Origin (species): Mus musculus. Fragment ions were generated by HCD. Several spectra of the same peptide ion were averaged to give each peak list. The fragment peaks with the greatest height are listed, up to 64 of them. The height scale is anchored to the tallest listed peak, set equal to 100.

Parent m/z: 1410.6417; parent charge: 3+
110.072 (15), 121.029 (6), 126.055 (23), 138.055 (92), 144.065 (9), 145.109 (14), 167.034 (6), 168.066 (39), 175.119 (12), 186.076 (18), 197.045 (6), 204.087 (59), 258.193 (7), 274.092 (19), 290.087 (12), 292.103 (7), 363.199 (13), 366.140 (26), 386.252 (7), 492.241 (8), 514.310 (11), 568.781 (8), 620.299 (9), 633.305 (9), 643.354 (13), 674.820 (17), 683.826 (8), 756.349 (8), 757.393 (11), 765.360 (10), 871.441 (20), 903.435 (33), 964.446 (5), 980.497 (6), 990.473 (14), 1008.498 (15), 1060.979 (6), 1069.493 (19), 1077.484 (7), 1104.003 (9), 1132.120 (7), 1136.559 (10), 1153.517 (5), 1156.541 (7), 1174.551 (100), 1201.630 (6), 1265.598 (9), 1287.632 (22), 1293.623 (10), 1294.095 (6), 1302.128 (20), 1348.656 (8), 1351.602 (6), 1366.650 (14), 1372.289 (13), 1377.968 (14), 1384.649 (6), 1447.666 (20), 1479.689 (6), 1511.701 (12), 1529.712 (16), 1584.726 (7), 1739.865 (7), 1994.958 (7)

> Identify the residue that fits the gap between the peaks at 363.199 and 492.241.
The match is glutamate (E): gap 129.042, residue mass 129.043.

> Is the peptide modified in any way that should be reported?
Affirmative: an iTRAQ 4-plex tag on the N-terminus, phosphorylation on S16 and carbamidomethylation on C23.

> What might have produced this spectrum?
(itraq4)-LQQENNHQETYPLSVS(ph)PVENNHC(cam)LPSSPWQESTR (prob. 0.95)

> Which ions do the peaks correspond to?
ion	m/z
immonium H	110.072
intact tag	145.109
y1+	175.119
b1+	258.193
y3+	363.199
b2+	386.252
y4+	492.241
b3+	514.310
b8++	568.781
y5+	620.299
b9++	633.305
b4+	643.354
b10-H2O++	674.820
b10++	683.826
b11-H2O++	756.349
b5+	757.393
b11++	765.360
b6+	871.441
y7+	903.435
a7+	980.497
y8+	990.473
b7+	1008.498
y18-NH3++	1060.979
y18++	1069.493
y19-H3PO4++	1104.003
b8+	1136.559
y10-H2O+	1156.541
y10+	1174.551
b9+	1265.598
y11+	1287.632
y23-H3PO4++	1302.128
b10+	1366.650
y12+	1447.666
b24-H3PO4++	1479.689
b11-H2O+	1511.701
b11+	1529.712
y13+	1584.726
b13+	1739.865
b16-H3PO4+	1994.958

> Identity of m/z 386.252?
The ion at m/z 386.252 is b2+, corresponding to the first 2 residues (LQ), charge 1+.

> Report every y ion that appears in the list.
y1, y3, y4, y5, y7, y8, y10, y11, y12, y13 and y18.

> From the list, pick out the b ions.
b1, b2, b3, b4, b5, b6, b7, b8, b9, b10, b11 and b13.